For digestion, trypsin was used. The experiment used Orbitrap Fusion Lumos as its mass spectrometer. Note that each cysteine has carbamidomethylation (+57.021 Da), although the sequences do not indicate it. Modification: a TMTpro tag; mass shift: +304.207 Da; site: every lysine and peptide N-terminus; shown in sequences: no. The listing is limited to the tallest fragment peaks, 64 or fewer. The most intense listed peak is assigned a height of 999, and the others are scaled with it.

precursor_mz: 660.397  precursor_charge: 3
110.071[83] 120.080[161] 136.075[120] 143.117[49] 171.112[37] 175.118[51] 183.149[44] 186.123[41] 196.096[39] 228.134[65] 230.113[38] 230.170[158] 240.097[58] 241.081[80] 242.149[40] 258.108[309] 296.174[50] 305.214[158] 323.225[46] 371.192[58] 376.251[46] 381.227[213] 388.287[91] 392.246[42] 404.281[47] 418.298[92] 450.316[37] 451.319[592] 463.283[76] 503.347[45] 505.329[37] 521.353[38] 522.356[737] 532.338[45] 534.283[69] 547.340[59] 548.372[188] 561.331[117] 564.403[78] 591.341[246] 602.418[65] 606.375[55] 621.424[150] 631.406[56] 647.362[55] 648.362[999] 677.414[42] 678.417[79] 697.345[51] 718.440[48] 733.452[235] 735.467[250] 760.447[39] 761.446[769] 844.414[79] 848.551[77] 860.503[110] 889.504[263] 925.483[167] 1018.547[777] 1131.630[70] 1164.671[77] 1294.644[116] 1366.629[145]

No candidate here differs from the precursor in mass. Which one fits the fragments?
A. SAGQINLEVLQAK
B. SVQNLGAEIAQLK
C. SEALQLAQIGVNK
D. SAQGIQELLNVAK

D.

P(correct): 99%
Peak annotations:
int. GI-CO: 143.117
int. GI: 171.112
int. LN: 228.134
int. QE-CO: 230.113
int. QE-H2O: 240.097
int. IQ: 242.149
int. QE: 258.108
tag ion: 305.214
int. IQE: 371.192
b1: 392.246
y1: 451.319
b2: 463.283
y2-NH3: 505.329
y2: 522.356
b3: 591.341
y3: 621.424
b4: 648.362
y4-NH3: 718.440
a5: 733.452
y4: 735.467
b5: 761.446
y5: 848.551
b6: 889.504
b7: 1018.547
b8: 1131.630